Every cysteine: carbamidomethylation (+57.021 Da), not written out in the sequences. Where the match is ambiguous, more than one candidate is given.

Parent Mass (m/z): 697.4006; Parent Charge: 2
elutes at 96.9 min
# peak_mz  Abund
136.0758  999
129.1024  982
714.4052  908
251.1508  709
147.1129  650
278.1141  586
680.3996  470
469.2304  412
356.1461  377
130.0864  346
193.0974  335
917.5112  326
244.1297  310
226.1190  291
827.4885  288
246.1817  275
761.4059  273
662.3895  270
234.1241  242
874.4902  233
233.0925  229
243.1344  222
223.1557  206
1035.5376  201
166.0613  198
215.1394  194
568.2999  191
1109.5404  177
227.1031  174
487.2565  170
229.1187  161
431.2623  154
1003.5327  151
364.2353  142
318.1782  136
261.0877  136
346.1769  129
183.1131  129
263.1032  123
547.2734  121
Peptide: (-17.03)-QVLDKLPEEIVK (90%)
Formula: C64H108N14O20
Calculated mass: 1392.7864 Da
Precursor mass error: +0.2 ppm
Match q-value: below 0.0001
Protein: Flavin reductase like domain-containing protein (HMPREF0397_0012, D5R9X7)
Position in protein: 135-146
Species: Fusobacterium nucleatum
Residues the ladder does not order: Q1-K5, P7-E9
Assignments: y1-H2O (129.1024), y6 (714.4052), y1 (147.1129), b6 (680.3996), int(LPEE) (469.2304), int(PEE) (356.1461), y1-NH3 (130.0864), b2-H2O (193.0974), y7 (827.4885), y2 (246.1817), b6-H2O (662.3895), b9 (1035.5376), int(PEEIV) (568.2999), a2 (183.1131)

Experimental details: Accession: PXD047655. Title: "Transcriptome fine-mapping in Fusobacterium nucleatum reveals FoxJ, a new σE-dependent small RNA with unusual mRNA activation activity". The material is from Fusobacterium nucleatum subsp. nucleatum ATCC 23726. Sample conditions: strain: ATCC 23726; material: cells; genome: NZ_CP028109.1. Digest: trypsin. How were the spectra acquired? On Orbitrap Fusion, using HCD.